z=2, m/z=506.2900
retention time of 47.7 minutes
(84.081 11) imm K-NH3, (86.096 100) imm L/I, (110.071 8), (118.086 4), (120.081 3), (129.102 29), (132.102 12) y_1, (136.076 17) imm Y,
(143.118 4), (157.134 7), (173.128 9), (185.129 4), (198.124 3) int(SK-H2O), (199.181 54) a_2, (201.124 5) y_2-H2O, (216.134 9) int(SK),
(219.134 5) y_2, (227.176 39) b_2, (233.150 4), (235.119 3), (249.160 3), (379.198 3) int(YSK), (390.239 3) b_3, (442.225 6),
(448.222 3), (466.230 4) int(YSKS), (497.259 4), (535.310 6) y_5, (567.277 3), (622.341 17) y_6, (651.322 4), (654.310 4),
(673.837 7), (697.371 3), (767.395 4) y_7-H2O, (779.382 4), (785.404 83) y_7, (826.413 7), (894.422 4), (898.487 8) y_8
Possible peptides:
1. LLYSKSTSL	almost certain
Modified residues: none; Chemical formula: C46H78N10O15; Calculated monoisotopic mass: 1010.5648 Da; Precursor mass error: +0.6 ppm; Bonds covered: 6 of 8; Source protein: Sentrin-specific protease 3 (SENP3, Q9H4L4); Species: Homo sapiens; Order taken from the database: K5-T7

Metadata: Source species: Homo sapiens. Sample conditions: run type: fraction series; strain: SK-N-MC expressing HLA-A*02:01; material: cells; health: Ewing sarcoma; treatment: interferon gamma; dose: 100 IU/mL; time: 24 h; extract: HLA class I peptides (bb7.2 immunoprecipitation); fraction: 7. Enzyme field: none; sample not digested. The peptide ions were fragmented by HCD; the mass spectrometer was Orbitrap Fusion.